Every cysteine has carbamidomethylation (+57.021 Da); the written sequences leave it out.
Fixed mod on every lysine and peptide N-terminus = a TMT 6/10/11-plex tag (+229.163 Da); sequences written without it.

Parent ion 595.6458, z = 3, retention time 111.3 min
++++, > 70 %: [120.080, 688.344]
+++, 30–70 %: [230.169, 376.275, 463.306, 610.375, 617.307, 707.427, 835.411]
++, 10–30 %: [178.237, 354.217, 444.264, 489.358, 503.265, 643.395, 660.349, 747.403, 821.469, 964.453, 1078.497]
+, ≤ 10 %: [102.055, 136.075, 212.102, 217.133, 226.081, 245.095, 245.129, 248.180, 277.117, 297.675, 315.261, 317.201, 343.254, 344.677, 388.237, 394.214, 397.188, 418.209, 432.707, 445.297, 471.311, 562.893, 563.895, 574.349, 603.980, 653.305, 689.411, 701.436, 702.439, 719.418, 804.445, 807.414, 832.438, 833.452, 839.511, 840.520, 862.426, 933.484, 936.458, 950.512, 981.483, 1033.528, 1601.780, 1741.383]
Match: SADNAFENPFSK
How sure: secure
PTMs: only the fixed ones
Chemical formula: C74[13C]8H123N17[15N]2O25
Calculated monoisotopic mass: 1783.9147 Da
Error: +0.5 ppm
Share of listed intensity explained: 78%
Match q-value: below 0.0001
Fragment ions: y1 = 376.275, y2 = 463.306, y3 = 610.375, y4 = 707.427, y4++ = 354.217, y5 = 821.469, y6 = 950.512, b1 = 317.201, b2 = 388.237, b3 = 503.265, b4 = 617.307, b5 = 688.344, b6 = 835.411, b7 = 964.453, b8 = 1078.497, y2-H2O = 445.297, y4-H2O = 689.411, y5-NH3 = 804.445, y6-NH3 = 933.484, a5 = 660.349, a6 = 807.414, a7 = 936.458, internal-NP = 212.102, internal-PF-CO = 217.133, internal-PF = 245.129, internal-FE = 277.117, immonium E = 102.055, immonium F = 120.080, cleaved tag = 230.169

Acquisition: The analysed material came from Felis catus. Conditions of this sample: material: kidney cortex. Proteins were digested with trypsin. What were the spectra measured on? Orbitrap Fusion Lumos.